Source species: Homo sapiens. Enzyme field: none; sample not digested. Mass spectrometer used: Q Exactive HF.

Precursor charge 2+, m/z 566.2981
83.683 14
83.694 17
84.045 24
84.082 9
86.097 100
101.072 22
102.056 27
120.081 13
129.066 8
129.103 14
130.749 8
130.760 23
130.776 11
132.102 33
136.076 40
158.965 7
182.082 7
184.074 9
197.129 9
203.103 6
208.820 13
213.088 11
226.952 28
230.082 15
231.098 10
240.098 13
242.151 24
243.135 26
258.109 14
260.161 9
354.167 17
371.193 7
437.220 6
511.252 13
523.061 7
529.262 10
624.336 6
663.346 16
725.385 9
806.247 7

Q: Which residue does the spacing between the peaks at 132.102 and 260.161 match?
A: A gap of 128.059 fits glutamine (Q), residue mass 128.059.

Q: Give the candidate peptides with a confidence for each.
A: QEIASITEQL
Match probability: 99%

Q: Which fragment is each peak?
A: 84.045 imm E-H2O, 86.097 imm L/I, 101.072 a1+, 102.056 imm E, 132.102 y1+, 203.103 int(TE-CO), 213.088 int(TE-H2O), 231.098 int(TE), 240.098 b2-H2O+, 242.151 y2-H2O+, 243.135 y2-NH3+, 258.109 b2+, 260.161 y2+, 354.167 b3-NH3+, 371.193 b3+, 511.252 b5-H2O+, 529.262 b5+, 624.336 b6-H2O+, 725.385 b7-H2O+

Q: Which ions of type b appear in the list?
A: b2, b3 and b5.

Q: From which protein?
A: Telomere-associated protein RIF1 (RIF1, Q5UIP0), residues 219 to 228.

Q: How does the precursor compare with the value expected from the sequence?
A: The calculated m/z is 566.2982, so the error is -0.2 ppm.

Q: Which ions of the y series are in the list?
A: y1 and y2.